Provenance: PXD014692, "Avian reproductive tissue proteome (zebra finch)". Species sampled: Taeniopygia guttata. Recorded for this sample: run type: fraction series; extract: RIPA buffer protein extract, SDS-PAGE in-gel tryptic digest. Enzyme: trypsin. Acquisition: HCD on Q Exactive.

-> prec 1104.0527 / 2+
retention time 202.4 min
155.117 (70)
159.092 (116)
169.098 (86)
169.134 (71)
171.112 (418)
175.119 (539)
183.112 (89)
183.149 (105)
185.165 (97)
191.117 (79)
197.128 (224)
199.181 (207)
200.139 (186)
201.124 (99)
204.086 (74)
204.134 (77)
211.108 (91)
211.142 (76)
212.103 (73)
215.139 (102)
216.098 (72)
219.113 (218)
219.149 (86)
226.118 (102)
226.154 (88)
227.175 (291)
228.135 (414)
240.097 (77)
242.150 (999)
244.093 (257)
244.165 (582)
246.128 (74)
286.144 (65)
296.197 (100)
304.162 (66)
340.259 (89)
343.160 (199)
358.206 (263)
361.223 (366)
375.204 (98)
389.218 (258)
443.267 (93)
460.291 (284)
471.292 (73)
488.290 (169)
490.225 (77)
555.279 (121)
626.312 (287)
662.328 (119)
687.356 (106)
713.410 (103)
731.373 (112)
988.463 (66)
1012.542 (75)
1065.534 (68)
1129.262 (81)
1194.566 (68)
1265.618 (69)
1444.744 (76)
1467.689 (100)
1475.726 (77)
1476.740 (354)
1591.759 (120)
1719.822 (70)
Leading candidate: GLAFVQDPDGYW[Dioxidation]IEILNPK 80%
Measured neutral mass: 2206.091 Da
Ion assignments: {"imm W": 159.092, "b2": 171.112, "y2-H2O": 226.154, "b3": 242.150, "y2": 244.165, "internal VQD": 343.160, "y3": 358.206, "a4": 361.223, "internal FVQ": 375.204, "b4": 389.218, "a5": 460.291, "y4": 471.292, "b5": 488.290, "y6": 713.410, "b7": 731.373, "y12": 1476.740, "y13": 1591.759, "y14": 1719.822}